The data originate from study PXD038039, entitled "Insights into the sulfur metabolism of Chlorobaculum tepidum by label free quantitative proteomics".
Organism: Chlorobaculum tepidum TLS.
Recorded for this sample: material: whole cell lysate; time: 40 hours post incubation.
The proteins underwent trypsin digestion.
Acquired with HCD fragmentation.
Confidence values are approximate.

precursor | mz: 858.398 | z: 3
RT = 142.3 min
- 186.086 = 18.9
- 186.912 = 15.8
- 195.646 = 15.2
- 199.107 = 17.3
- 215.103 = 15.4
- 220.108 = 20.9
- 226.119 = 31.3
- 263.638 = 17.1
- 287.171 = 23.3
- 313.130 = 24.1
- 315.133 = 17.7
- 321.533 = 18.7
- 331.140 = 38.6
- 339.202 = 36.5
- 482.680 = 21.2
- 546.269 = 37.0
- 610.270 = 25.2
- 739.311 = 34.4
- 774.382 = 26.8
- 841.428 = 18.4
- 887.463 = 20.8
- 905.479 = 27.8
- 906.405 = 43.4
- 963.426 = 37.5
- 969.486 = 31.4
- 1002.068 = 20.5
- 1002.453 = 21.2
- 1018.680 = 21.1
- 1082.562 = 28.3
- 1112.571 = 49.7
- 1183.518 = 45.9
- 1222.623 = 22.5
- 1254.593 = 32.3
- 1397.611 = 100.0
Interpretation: WRDGYIDGYGVDPQLVEGM(+15.99)AGMK
Estimated confidence: 55%
Close rivals: WRDGYIDGYGVDPQLVEGMAGM(+15.99)K, 35%
The fragments leave the site open.
Species: Chlorobaculum tepidum
Neutral mass: 2572.172 Da
Fragment matches for the leading candidate:
331.140  b5-NH3^2
339.202  int. PQL
546.269  y6-CH4SO
610.270  y6
739.311  y7
774.382  y8-CH4SO
887.463  y9-CH4SO
906.405  b7
963.426  b8
1002.453  b18-NH3^2
1112.571  y11-CH4SO
1183.518  b10
1397.611  b12